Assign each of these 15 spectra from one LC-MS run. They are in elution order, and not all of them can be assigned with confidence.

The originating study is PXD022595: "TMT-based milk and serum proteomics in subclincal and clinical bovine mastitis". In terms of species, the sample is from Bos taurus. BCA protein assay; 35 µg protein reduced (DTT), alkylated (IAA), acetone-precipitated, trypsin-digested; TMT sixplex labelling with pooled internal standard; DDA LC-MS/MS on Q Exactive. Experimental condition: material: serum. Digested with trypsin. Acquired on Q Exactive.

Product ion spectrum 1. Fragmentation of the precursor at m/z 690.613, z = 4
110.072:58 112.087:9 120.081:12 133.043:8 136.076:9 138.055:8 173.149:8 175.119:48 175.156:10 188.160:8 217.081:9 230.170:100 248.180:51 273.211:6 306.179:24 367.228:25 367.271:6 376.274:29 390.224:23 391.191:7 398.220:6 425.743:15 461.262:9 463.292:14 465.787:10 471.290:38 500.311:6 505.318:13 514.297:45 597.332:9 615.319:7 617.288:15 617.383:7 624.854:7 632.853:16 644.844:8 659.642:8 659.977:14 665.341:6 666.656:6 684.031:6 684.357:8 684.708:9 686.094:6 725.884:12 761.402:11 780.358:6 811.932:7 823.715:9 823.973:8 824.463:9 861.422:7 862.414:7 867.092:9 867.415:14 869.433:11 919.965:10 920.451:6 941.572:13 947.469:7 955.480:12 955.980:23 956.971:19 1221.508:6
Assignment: [TMT6plex]-HFPPAAATDTAADAHDPARP[Oxidation]GAK[TMT6plex], likely, 70% or none of these, long shot, 30%
Annotated peaks: 110.072 is Imm-H, 112.087 is Imm-R-NH3, 120.081 is Imm-F, 217.081 is internal TD, 230.170 is intact tag, 306.179 is b3^2+, 367.228 is b1, 376.274 is y1, 390.224 is b5^2+, 425.743 is b6^2+, 461.262 is b7^2+, 471.290 is y7^2+, 514.297 is b2, 597.332 is y9^2+, 617.383 is y4, 632.853 is y10^2+, 725.884 is y12^2+, 761.402 is y13^2+, 811.932 is y14^2+, 869.433 is y15^2+, 919.965 is y16^2+, 941.572 is y7, 955.480 is y17^2+, 955.980 is y17^2+ M+1

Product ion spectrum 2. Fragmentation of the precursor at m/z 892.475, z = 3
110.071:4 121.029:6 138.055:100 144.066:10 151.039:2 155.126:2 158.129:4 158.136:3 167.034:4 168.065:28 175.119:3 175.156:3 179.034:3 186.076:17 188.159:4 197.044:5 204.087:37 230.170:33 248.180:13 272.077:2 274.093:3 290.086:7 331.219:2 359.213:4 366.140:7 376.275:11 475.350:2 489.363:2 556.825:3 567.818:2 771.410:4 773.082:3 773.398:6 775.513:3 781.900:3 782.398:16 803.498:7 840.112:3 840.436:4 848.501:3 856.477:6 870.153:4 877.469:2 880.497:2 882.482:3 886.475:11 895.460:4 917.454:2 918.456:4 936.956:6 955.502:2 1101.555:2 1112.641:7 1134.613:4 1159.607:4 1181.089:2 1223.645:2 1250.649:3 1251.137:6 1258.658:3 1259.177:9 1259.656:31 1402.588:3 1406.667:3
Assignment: [TMT6plex]-ESK[TMT6plex]PPDSSK[TMT6plex]DEC[Carbamidomethyl]MVK[TMT6plex], carrying a sodium ion in place of a proton (+21.982 Da) at an undetermined site, very likely, 90%
Annotated peaks: 230.170 is intact tag, 331.219 is a1, 359.213 is b1, 376.275 is y1, 475.350 is y2, 556.825 is b6^2+, 773.398 is y9-H2O^2+, 775.513 is a3, 782.398 is y9^2+, 803.498 is b3, 886.475 is precursor-H2O^3+, 917.454 is y5, 936.956 is y12^2+, 955.502 is b11^2+, 1112.641 is b6

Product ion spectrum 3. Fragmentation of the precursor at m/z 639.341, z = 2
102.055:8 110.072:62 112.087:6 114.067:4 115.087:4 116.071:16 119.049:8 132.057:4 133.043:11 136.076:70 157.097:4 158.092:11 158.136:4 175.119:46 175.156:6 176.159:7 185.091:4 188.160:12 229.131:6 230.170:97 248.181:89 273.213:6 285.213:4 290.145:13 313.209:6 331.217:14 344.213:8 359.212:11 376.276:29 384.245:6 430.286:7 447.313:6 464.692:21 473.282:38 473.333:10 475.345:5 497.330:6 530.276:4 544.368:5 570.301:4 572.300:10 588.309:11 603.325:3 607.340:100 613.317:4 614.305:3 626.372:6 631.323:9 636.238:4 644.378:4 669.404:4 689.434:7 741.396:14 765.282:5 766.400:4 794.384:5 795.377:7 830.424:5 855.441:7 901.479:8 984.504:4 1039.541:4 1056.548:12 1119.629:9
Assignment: [TMT6plex]-M[Oxidation]ALEN[Deamidated]GGLAR, likely, 80% or none of these, long shot, 20%
Annotated peaks: 102.055 is Imm-E, 112.087 is Imm-R-NH3, 158.092 is y1-NH3, 175.119 is y1, 229.131 is y2-NH3, 230.170 is intact tag, 384.245 is b2-CH4SO, 473.282 is y5, 497.330 is b3-CH4SO, 588.309 is y6, 607.340 is precursor-CH4SO^2+, 626.372 is b4-CH4SO, 741.396 is b5-CH4SO, 855.441 is b7-CH4SO, 901.479 is y9

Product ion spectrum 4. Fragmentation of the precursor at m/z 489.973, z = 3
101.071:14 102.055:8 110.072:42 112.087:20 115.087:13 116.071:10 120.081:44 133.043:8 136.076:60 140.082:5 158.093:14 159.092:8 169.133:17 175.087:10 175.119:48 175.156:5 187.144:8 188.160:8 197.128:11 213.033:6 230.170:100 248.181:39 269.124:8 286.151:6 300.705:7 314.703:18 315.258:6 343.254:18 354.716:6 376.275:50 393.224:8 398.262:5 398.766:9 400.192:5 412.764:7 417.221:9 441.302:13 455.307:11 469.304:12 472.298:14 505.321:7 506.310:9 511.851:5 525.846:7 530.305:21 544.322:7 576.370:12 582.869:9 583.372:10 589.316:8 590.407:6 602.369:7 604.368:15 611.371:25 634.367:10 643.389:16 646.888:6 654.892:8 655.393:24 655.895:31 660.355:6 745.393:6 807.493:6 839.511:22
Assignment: [TMT6plex]-LERPVILNQR at M+1, near certain, 99%
Formula: C62[13C]4H116N19[15N]O17
Cleavages seen: 8 of 9
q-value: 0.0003
Annotated peaks: 101.071 is Imm-Q, 102.055 is Imm-E, 112.087 is Imm-R-NH3, 158.093 is y1-NH3, 175.119 is y1, 230.170 is intact tag, 286.151 is y2-NH3, 314.703 is b3^2+, 315.258 is a1, 343.254 is b1, 354.716 is b4-NH3^2+, 400.192 is y3-NH3, 412.764 is b5^2+, 417.221 is y3, 469.304 is b6^2+, 472.298 is b2, 525.846 is b7^2+, 530.305 is y4, 582.869 is b8^2+, 583.372 is b8^2+ M+1, 611.371 is b3-NH3, 643.389 is y5, 807.493 is b5-NH3, 839.511 is y7

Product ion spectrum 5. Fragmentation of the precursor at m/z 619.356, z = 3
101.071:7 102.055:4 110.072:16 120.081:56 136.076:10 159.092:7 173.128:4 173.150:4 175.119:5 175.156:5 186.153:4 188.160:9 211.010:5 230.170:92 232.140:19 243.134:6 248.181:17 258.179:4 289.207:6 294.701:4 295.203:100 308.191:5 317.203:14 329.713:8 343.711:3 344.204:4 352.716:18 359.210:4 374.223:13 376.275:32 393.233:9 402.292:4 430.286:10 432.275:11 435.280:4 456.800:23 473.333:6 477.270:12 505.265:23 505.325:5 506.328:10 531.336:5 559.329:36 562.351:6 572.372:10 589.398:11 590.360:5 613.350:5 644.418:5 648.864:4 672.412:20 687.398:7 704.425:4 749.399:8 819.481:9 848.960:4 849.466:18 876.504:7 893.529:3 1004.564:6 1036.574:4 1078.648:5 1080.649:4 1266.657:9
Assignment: [TMT6plex]-SIEIFGQFN[Deamidated]GRK[TMT6plex] at M+1, very likely, 90%
Formula: C79[13C]8H137N19[15N]2O23
Cleavages seen: 10 of 11
Annotated peaks: 101.071 is Imm-Q, 102.055 is Imm-E, 120.081 is Imm-F, 230.170 is intact tag, 243.134 is internal IE, 258.179 is y2-NH3^2+, 289.207 is a1, 295.203 is y3^2+, 317.203 is b1, 344.204 is y4-NH3^2+, 352.716 is y4^2+, 376.275 is y1, 402.292 is a2, 430.286 is b2, 531.336 is a3, 559.329 is b3, 572.372 is y3-NH3, 589.398 is y3, 613.350 is precursor-NH3^3+, 644.418 is a4, 648.864 is y9^2+, 672.412 is b4, 687.398 is y4-NH3, 704.425 is y4, 819.481 is b5, 876.504 is b6, 1004.564 is b7, 1036.574 is y7, 1266.657 is b9

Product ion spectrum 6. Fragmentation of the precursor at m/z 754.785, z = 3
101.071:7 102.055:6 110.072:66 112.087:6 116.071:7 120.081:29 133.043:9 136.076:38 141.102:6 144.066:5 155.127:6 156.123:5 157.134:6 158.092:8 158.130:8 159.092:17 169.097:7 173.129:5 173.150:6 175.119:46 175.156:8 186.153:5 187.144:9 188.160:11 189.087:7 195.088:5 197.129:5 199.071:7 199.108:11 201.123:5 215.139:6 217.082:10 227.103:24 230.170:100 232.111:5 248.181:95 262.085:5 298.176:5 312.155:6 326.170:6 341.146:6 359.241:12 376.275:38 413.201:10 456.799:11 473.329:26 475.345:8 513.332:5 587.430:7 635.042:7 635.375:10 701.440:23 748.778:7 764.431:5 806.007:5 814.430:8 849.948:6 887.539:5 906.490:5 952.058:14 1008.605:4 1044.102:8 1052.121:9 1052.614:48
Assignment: [TMT6plex]-K[TMT6plex]FWGK[TMT6plex]YLYEIAR at M+1, very likely, 85% or none of these, long shot, 15%
Formula: C102[13C]12H172N21[15N]3O23
Cleavages seen: 7 of 11
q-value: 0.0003
Annotated peaks: 102.055 is Imm-E, 112.087 is Imm-R-NH3, 120.081 is Imm-F, 136.076 is Imm-Y, 158.092 is y1-NH3, 159.092 is Imm-W, 175.119 is y1, 230.170 is intact tag, 359.241 is y3, 587.430 is b1, 748.778 is precursor-NH3^3+, 764.431 is y6, 806.007 is b7^2+, 887.539 is b8^2+, 952.058 is b9^2+, 1008.605 is b10^2+

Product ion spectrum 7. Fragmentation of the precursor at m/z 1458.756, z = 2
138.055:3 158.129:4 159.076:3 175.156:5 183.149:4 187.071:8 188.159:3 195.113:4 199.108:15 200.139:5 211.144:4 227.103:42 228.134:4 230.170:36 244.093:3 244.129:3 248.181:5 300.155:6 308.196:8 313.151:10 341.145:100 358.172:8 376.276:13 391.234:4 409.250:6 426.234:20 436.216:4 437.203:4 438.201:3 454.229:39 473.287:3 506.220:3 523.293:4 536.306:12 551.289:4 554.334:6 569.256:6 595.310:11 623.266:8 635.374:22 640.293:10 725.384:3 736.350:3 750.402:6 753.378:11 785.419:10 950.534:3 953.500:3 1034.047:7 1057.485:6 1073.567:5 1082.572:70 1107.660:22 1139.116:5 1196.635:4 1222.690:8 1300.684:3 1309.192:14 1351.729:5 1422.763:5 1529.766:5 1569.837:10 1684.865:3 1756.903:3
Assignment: DAIPENLPPLTADFAEDK[TMT6plex]DVC[Carbamidomethyl]K[TMT6plex], near certain, 99%
Formula: C123[13C]8H208N28[15N]2O42S
Cleavages seen: 15 of 21
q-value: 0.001
Annotated peaks: 159.076 is a2, 187.071 is b2, 230.170 is intact tag, 300.155 is b3, 308.196 is internal LPP, 341.145 is internal PEN, 376.276 is y1, 454.229 is internal IPEN, 536.306 is y2, 595.310 is internal PPLTAD, 623.266 is b6-NH3, 635.374 is y3, 640.293 is b6, 725.384 is a7, 736.350 is b7-NH3, 750.402 is y4, 753.378 is b7, 1034.047 is y14^2+, 1073.567 is y15-H2O^2+, 1082.572 is y15^2+, 1107.660 is y5, 1139.116 is y16^2+, 1222.690 is y6, 1309.192 is y19^2+, 1351.729 is y7, 1422.763 is y8, 1569.837 is y9, 1684.865 is y10

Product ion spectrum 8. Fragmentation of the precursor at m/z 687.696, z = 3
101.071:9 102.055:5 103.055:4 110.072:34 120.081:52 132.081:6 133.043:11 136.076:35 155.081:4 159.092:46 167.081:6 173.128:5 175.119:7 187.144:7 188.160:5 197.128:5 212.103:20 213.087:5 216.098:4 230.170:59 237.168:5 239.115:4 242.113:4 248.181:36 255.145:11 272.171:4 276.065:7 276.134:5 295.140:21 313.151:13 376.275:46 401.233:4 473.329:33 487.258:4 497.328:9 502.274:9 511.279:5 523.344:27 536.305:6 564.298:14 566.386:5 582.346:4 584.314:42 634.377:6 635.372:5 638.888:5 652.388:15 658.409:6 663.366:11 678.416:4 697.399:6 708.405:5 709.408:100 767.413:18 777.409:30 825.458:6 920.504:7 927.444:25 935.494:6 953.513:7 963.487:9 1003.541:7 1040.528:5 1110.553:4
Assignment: [TMT6plex]-GNWVSWFQQIPGSAPR at M+2, very likely, 90%
Formula: C93[13C]4H140N25[15N]O24
Cleavages seen: 8 of 15
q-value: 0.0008
Annotated peaks: 101.071 is Imm-Q, 120.081 is Imm-F, 159.092 is Imm-W, 175.119 is y1, 216.098 is internal GSA, 230.170 is intact tag, 242.113 is internal PGS, 255.145 is y2-NH3, 272.171 is y2, 313.151 is internal PGSA, 401.233 is b2, 487.258 is y5, 584.314 is y6, 697.399 is y7, 825.458 is y8, 935.494 is y9-H2O, 953.513 is y9

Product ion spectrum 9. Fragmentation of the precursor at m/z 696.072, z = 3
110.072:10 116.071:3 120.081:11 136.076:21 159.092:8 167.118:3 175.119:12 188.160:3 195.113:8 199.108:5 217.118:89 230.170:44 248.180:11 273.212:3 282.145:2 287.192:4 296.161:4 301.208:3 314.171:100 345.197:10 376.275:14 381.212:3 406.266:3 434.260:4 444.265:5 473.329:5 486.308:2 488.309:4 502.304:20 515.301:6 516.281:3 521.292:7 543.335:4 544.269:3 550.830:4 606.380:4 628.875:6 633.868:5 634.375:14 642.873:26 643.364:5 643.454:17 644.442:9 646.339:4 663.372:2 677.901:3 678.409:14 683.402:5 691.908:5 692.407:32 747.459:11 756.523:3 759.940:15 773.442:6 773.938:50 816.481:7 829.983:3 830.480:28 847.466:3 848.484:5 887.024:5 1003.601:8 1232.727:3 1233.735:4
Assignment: [TMT6plex]-DVAMK[TMT6plex]PPSVYLLPPT, near certain, 99%
Formula: C92[13C]8H162N18[15N]2O25S
Cleavages seen: 12 of 14
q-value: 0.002
Cleavage: one end was not made by the enzyme
Annotated peaks: 136.076 is Imm-Y, 167.118 is internal PP-CO, 195.113 is internal PP, 199.108 is y2-H2O, 217.118 is y2, 230.170 is intact tag, 282.145 is internal PPS, 296.161 is y3-H2O, 314.171 is y3, 345.197 is b1, 381.212 is internal PPSV, 444.265 is b2, 502.304 is b5^2+, 515.301 is b3, 550.830 is b6^2+, 633.868 is b8-H2O^2+, 642.873 is b8^2+, 646.339 is b4, 683.402 is b9-H2O^2+, 692.407 is b9^2+, 773.938 is b10^2+, 830.480 is b11^2+, 887.024 is b12^2+, 1003.601 is b5

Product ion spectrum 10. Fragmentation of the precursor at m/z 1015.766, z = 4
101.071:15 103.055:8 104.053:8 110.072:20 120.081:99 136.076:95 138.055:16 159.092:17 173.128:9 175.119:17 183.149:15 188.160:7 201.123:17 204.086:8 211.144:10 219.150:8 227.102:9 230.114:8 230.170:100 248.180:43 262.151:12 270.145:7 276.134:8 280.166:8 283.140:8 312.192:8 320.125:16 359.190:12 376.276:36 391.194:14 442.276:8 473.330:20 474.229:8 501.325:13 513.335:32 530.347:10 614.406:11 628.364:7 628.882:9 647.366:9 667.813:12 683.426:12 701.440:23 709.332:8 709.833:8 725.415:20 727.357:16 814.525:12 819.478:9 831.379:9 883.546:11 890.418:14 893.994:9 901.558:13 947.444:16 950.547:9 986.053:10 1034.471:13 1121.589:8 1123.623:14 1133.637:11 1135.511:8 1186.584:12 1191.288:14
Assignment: [TMT6plex]-YYGGGYGSTQATFMVFQALAQYQK[TMT6plex]DVPDHK[TMT6plex] at M+2, likely, 70% or [TMT6plex]-YYGGGYGSTQATFMVFQ[Deamidated]ALAQYQK[TMT6plex]DVPDHK[TMT6plex] at M+1, long shot, 10% or [TMT6plex]-YYGGGYGSTQ[Deamidated]ATFMVFQALAQYQK[TMT6plex]DVPDHK[TMT6plex] at M+1, long shot, 10%
Deamidation and a 13C precursor both add about 1 Da.
Annotated peaks, assuming the first: 101.071 is Imm-Q, 104.053 is Imm-M, 110.072 is Imm-H, 120.081 is Imm-F, 136.076 is Imm-Y, 230.170 is intact tag, 376.276 is y1, 513.335 is y2, 628.364 is y3, 725.415 is y4, 727.357 is b5, 890.418 is b6, 893.994 is y11^2+, 947.444 is b7, 950.547 is y12^2+, 986.053 is y13^2+, 1034.471 is b8, 1123.623 is y15^2+, 1135.511 is b9

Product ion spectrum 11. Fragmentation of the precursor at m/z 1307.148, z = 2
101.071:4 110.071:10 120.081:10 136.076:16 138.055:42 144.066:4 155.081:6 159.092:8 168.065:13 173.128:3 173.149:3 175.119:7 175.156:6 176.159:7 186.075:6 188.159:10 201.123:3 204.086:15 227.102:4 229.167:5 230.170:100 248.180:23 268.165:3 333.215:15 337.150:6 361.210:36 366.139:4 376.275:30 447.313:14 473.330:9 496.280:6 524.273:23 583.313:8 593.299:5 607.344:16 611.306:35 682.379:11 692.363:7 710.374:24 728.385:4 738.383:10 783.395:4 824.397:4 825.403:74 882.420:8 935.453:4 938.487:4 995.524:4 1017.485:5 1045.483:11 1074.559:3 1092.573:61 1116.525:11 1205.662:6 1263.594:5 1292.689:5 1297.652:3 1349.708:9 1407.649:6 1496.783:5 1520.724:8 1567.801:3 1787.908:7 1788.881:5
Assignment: [TMT6plex]-MYSVN[Deamidated]GYAFGSLPGLSMC[Carbamidomethyl]AK[TMT6plex] at M+1, very likely, 90%
Formula: C111[13C]8H184N24[15N]2O33S3
Cleavages seen: 19 of 19
Annotated peaks: 120.081 is Imm-F, 136.076 is Imm-Y, 155.081 is internal PG, 173.128 is internal SL-CO, 201.123 is internal SL, 230.170 is intact tag, 268.165 is internal LPG, 333.215 is a1, 361.210 is b1, 376.275 is y1, 447.313 is y2, 496.280 is a2, 524.273 is b2, 583.313 is a3, 593.299 is b3-H2O, 607.344 is y3, 611.306 is b3, 682.379 is a4, 692.363 is b4-H2O, 710.374 is b4, 738.383 is y4, 825.403 is b5, 882.420 is b6, 938.487 is y6, 995.524 is y7, 1017.485 is a7, 1045.483 is b7, 1074.559 is y8-H2O, 1092.573 is y8, 1116.525 is b8, 1205.662 is y9, 1263.594 is b9, 1292.689 is y10, 1297.652 is precursor-H2O^2+, 1349.708 is y11, 1407.649 is b11, 1496.783 is y12, 1520.724 is b12, 1567.801 is y13, 1787.908 is b15

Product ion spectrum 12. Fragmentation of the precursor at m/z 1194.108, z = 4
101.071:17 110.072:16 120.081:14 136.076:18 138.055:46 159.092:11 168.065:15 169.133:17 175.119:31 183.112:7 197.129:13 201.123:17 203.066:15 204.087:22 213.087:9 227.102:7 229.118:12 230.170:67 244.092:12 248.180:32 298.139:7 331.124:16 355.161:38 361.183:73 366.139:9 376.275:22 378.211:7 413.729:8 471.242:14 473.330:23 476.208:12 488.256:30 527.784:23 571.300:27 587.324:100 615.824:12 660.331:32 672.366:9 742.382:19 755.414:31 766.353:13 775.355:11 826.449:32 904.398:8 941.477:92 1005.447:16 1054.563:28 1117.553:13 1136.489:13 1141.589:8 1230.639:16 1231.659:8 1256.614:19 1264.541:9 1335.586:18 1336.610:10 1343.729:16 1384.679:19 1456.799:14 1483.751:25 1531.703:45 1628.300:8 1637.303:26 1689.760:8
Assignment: [TMT6plex]-EEVPAADLSDQVP[Oxidation]DTESETK[TMT6plex]ILLQGTPVAQMTEDAIDGER at M+1, very likely, 90%
Formula: C196[13C]8H333N49[15N]2O77S
Cleavages seen: 22 of 39
Annotated peaks: 101.071 is Imm-Q, 169.133 is internal VP-CO, 175.119 is y1, 183.112 is internal LS-H2O, 197.129 is internal VP, 201.123 is internal LS, 203.066 is internal SD, 229.118 is internal EV, 230.170 is intact tag, 244.092 is internal DQ, 331.124 is internal SDQ, 355.161 is internal PAAD, 361.183 is y3, 476.208 is y4, 488.256 is b2, 587.324 is b3, 660.331 is y6, 755.414 is b5, 766.353 is y14^2+, 775.355 is y7, 826.449 is b6, 904.398 is y8, 941.477 is b7, 1005.447 is y9, 1054.563 is b8, 1136.489 is y10, 1141.589 is b9, 1256.614 is b10, 1264.541 is y11, 1335.586 is y12, 1384.679 is b11, 1483.751 is b12, 1531.703 is y14, 1689.760 is y16

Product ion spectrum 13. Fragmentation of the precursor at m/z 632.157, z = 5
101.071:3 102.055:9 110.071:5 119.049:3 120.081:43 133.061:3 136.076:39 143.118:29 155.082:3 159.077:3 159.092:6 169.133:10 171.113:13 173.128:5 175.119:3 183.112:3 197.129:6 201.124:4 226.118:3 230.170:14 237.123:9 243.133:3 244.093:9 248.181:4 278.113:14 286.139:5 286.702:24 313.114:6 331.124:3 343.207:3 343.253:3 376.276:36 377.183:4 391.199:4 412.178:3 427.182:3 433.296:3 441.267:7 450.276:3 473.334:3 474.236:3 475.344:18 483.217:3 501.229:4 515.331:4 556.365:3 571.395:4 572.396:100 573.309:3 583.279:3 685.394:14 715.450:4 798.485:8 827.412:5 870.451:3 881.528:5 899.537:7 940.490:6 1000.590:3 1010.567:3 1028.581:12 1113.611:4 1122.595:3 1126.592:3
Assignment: AVDQSVLLMRPEAELSAATVYNLLPVK[TMT6plex], very likely, 90%
Formula: C139[13C]4H239N34[15N]O42S
Cleavages seen: 8 of 26
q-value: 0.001
Annotated peaks: 101.071 is Imm-Q, 102.055 is Imm-E, 136.076 is Imm-Y, 143.118 is a2, 159.077 is internal SA, 169.133 is internal PV-CO, 171.113 is b2, 173.128 is internal LS-CO, 183.112 is internal LS-H2O, 197.129 is internal PV, 201.124 is internal LS, 230.170 is intact tag, 243.133 is internal EL, 244.093 is internal DQ, 278.113 is internal YN, 286.139 is b3, 286.702 is y3^2+, 313.114 is internal DQS-H2O, 331.124 is internal DQS, 376.276 is y1, 377.183 is internal VYN, 391.199 is internal YNL, 427.182 is internal PEAE, 475.344 is y2, 483.217 is b5-H2O, 501.229 is b5, 572.396 is y3, 870.451 is b16^2+, 1113.611 is b10

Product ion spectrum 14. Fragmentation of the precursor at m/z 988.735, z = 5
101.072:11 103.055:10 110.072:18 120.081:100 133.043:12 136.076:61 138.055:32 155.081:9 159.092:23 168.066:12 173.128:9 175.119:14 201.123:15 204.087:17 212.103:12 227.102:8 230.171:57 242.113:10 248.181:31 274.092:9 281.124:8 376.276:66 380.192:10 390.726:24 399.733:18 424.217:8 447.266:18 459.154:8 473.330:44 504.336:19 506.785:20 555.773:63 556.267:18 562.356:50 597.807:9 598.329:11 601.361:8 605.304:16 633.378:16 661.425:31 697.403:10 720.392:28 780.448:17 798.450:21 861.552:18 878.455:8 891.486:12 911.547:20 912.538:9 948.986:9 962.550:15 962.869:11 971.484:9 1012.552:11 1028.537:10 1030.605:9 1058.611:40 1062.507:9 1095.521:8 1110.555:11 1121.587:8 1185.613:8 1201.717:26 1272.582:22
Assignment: [TMT6plex]-SPPSVTLFPPSTEELN[Deamidated]GNK[TMT6plex]ATLVC[Carbamidomethyl]LISDFYPGSVTVVWK[TMT6plex] at M+1, likely, 70% or [TMT6plex]-SPPSVTLFPPSTEELNGN[Deamidated]K[TMT6plex]ATLVC[Carbamidomethyl]LISDFYPGSVTVVWK[TMT6plex] at M+1, long shot, 10% or [TMT6plex]-SPPSVTLFPPSTEELNGNK[TMT6plex]ATLVC[Carbamidomethyl]LISDFYPGSVTVVWK[TMT6plex] at M+2, long shot, 5%
Deamidation and a 13C precursor both add about 1 Da.
Annotated peaks, assuming the first: 120.081 is Imm-F, 133.043 is Imm-C(cam), 136.076 is Imm-Y, 159.092 is Imm-W, 230.171 is intact tag, 242.113 is internal PGS, 376.276 is y1, 562.356 is y2, 601.361 is y9^2+, 661.425 is y3, 697.403 is b5, 780.448 is b6-H2O, 798.450 is b6, 911.547 is b7, 1030.605 is y7-NH3, 1058.611 is b8, 1201.717 is y9

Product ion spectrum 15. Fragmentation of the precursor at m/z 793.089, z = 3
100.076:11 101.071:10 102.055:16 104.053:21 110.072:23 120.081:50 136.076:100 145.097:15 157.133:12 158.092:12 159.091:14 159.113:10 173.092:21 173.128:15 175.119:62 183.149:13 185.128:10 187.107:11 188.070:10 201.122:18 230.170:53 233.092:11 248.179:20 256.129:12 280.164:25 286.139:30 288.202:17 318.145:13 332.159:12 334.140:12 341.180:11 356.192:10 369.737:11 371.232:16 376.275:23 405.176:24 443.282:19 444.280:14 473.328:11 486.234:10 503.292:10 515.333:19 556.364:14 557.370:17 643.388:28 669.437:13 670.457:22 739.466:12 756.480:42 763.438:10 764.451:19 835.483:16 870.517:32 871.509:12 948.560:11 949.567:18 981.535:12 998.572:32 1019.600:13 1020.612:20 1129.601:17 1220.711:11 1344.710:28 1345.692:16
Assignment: ATYSVLGDILGSAMQNLQNLLR, very likely, 90%
Formula: C103H173N29O33S
Cleavages seen: 10 of 21
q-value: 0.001
Annotated peaks: 101.071 is Imm-Q, 104.053 is Imm-M, 136.076 is Imm-Y, 145.097 is a2, 158.092 is y1-NH3, 173.092 is b2, 175.119 is y1, 286.139 is internal LGD, 288.202 is y2, 318.145 is b3-H2O, 356.192 is internal QNL, 371.232 is internal ILGS, 405.176 is b4-H2O, 515.333 is y4, 643.388 is y5, 756.480 is y6, 870.517 is y7, 981.535 is y8-NH3, 998.572 is y8, 1129.601 is y9, 1344.710 is y12